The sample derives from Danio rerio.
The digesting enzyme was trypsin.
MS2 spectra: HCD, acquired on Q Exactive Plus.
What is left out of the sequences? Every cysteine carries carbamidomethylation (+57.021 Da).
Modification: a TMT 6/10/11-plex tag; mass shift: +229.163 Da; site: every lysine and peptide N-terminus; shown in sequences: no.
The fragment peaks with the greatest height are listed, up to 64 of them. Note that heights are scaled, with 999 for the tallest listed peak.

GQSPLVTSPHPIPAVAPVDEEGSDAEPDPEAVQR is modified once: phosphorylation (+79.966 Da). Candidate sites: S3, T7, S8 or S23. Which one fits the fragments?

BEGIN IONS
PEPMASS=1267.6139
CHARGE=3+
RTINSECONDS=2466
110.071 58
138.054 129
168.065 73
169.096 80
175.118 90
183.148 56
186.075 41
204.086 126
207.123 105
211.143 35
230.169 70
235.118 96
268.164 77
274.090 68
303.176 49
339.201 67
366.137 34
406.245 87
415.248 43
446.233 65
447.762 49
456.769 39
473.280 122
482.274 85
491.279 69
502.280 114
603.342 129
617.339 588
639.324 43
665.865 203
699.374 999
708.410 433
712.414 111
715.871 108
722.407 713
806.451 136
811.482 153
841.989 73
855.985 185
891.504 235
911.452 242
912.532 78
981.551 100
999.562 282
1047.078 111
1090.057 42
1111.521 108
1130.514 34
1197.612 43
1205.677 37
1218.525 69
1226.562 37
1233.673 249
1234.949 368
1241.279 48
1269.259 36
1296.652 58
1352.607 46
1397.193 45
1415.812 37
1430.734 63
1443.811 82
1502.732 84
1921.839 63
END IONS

Placement on S23 fits b10++ at 617.339, b12++ at 722.407 and b8+ at 999.562; placement on S8 does not. When tested against b10++ at 617.339, b12++ at 722.407 and b8+ at 999.562, the placement at S23 holds and the placement at T7 does not. S23 fits b10++ at 617.339, b12++ at 722.407 and b8+ at 999.562; the alternative, S3, fails to. Modified at S23: GQSPLVTSPHPIPAVAPVDEEGS(ph)DAEPDPEAVQR.

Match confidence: very high
Annotation:
- 699.374: y6+
- 722.407: b12++
- 617.339: b10++
- 1234.949: precursor-H3PO4+++
- 999.562: b8+
- 1233.673: b10+
- 911.452: y8+
- 891.504: b16++
- 665.865: b11++
- 855.985: b15++
- 811.482: b6+
- 806.451: b14++
- 473.280: y4+
- 502.280: b3+
- 1047.078: b19++
- 712.414: b5+
- 207.123: int PH-CO
- 981.551: b8-H2O+
- 235.118: int PH
- 175.118: y1+
- 1502.732: b28-H3PO4++
- 1443.811: b12+
- 169.096: int PA
- 912.532: b7+
- 268.164: int PAV
- 230.169: tag ion
- 339.201: int PAVA
- 1921.839: y18-H3PO4+
- 1296.652: b24-H3PO4++
- 110.071: imm. H
- 183.148: int PL-CO
- 303.176: y2+
- 1352.607: y13-H3PO4+
- 415.248: b2+
- 1415.812: a12+
- 1205.677: a10+
- 1226.562: y11+
- 211.143: int PL
- 1130.514: y22-H3PO4++